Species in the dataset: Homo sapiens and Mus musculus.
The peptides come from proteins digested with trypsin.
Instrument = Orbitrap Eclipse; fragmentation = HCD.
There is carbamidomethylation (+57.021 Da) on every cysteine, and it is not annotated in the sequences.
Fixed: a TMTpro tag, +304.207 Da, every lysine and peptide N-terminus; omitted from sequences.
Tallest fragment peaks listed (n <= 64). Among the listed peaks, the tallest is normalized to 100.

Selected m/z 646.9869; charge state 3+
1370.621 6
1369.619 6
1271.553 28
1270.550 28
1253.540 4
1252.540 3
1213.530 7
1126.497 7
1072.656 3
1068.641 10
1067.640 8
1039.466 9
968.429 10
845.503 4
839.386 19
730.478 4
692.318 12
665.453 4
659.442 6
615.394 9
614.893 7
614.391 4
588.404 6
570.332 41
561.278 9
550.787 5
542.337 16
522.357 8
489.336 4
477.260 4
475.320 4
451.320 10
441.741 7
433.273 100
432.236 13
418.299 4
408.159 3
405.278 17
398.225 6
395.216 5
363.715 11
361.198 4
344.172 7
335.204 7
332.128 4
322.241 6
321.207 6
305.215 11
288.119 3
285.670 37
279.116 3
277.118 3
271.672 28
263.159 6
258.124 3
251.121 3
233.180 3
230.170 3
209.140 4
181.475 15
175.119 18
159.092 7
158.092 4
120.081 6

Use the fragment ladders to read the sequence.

Precursor: m/z 646.9869; charge: 3+; neutral mass: 1937.939 Da.

In the y series, reading runs from the C-terminus and begins at water plus a proton (19.018):
y1 175.119: +156.101 = R
y2 361.198: +186.079 = W
y3 432.236: +71.038 = A
y4 561.278: +129.042 = E
y5 692.318: +131.040 = M
y6 839.386: +147.068 = F
y7 968.429: +129.043 = E
y8 1039.466: +71.037 = A
y9 1126.497: +87.031 = S
y10 1213.530: +87.033 = S
y11 1270.550: +57.020 = G
y12 1369.619: +99.069 = V
Spacing between the final y ion and MH+: 569.33 = a gap, perhaps H + Q, after taking off the terminal +304.21

b ions read from the N-terminal end; the starting point is a proton (1.007):
b1 433.273: +432.266 = Q with the terminal +304.21
b2 570.332: +137.059 = H

With a calculated mass of 1937.938 Da, QHVGSSAEFMEAWR is the matched peptide.

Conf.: near certain, 99%
Explained peaks: 175.119 (y1) | 361.198 (y2) | 432.236 (y3) | 561.278 (y4) | 692.318 (y5) | 839.386 (y6) | 968.429 (y7) | 1039.466 (y8) | 1126.497 (y9) | 1213.530 (y10) | 1270.550 (y11) | 1369.619 (y12) | 433.273 (b1) | 570.332 (b2) | 285.670 (b2^2) | 335.204 (b3^2) | 363.715 (b4^2) | 550.787 (b8^2) | 158.092 (y1-NH3) | 344.172 (y2-NH3) | 1252.540 (y11-H2O) | 398.225 (b5-H2O^2) | 441.741 (b6-H2O^2) | 477.260 (b7-H2O^2) | 405.278 (a1) | 542.337 (a2) | 251.121 (FM-CO internal) | 258.124 (AW internal) | 277.118 (EF internal) | 279.116 (FM internal) | 288.119 (SAE internal) | 332.128 (MEA internal) | 408.159 (EFM internal) | 120.081 (imm F) | 159.092 (imm W) | 305.215 (tag ion) | 1253.540 (y11-H2O M+1) | 1271.553 (y11 M+1) | 1370.621 (y12 M+1)
Likely interfering peptide: GILAADESTGSIAK, charge 3, m/z 647.71; its peaks: 451.320 (y1) | 475.320 (b2) | 522.357 (y2) | 588.404 (b3) | 659.442 (b4) | 730.478 (b5) | 845.503 (b6)